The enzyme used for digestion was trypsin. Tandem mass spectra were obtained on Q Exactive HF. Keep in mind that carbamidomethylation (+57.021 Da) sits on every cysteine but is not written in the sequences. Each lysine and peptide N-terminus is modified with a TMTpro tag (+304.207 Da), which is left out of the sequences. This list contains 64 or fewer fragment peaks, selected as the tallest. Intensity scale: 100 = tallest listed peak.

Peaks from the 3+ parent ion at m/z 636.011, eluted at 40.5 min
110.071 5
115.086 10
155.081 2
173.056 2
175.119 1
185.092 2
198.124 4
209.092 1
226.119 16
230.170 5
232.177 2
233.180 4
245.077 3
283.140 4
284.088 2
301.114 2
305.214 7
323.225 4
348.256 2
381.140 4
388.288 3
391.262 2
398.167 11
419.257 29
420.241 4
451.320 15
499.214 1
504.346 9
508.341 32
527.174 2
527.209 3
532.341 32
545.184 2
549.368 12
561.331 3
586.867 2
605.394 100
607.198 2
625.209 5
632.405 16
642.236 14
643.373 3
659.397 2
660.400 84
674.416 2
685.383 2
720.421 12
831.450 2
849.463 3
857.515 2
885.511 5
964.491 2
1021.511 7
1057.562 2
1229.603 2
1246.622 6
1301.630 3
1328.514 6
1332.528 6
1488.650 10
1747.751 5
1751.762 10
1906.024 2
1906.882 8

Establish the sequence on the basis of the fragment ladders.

In neutral form, the 3+ precursor at m/z 636.011 has a mass of 1905.011 Da.

With water plus a proton (19.018) as the starting point, the y ladder from the C-terminus reads:
y1 451.320: +432.302 = K(+304.21)
y2 508.341: +57.021 = G
y3 605.394: +97.053 = P
y4 720.421: +115.027 = D
y5 849.463: +129.042 = E
y6 964.491: +115.028 = D
y7 1021.511: +57.020 = G
y9 1246.622: +225.111 = tentatively P + Q, order unknown
From the last y ion up to MH+: 659.40 = residues not identified by this step

From a start of one proton (1.007), the b ions read from the N-terminal end:
b1 419.257: +418.250 = N with the terminal +304.21
b2 532.341: +113.084 = L/I
b3 660.400: +128.059 = Q
b5 885.511: +225.111 = tentatively P + Q, order unknown
b7 1057.562: +172.051 = tentatively D + G, order unknown
b9 1301.630: +244.068 = tentatively D + E, order unknown
Last b -> MH+ - H2O (whole peptide): 586.38 = residues not identified by this step

Result: NLQ<gap 225.111>GDEDPGK, incomplete where a mass is shown. L stands for leucine or isoleucine, which have the same mass.

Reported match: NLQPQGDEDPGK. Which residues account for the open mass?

225.111: PQ, 225.111 by calculation
Calculated mass 1905.009 Da; observed 1905.011 Da.

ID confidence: high, 99%
Peak assignments: 451.320 is y1 +K; 508.341 is y2 +G; 605.394 is y3 +P; 720.421 is y4 +D; 849.463 is y5 +E; 964.491 is y6 +D; 1021.511 is y7 +G; 1246.622 is y9 +PQ; 419.257 is b1 +N; 532.341 is b2 +L; 660.400 is b3 +Q; 885.511 is b5 +PQ; 1057.562 is b7 +GD; 1301.630 is b9 +ED; 831.450 is y5-18; 1229.603 is y9-17; 643.373 is b3-17; 391.262 is a1; 504.346 is a2; 632.405 is a3; 857.515 is a5; 1906.024 is prec; 155.081 is int. PG; 173.056 is int. GD; 198.124 is int. QP-28; 226.119 is int. QP; 245.077 is int. DE; 283.140 is int. PQG; 301.114 is int. QGD; 398.167 is int. PQGD; 527.209 is int. PQGDE; 642.236 is int. PQGDED; 305.214 is cleaved tag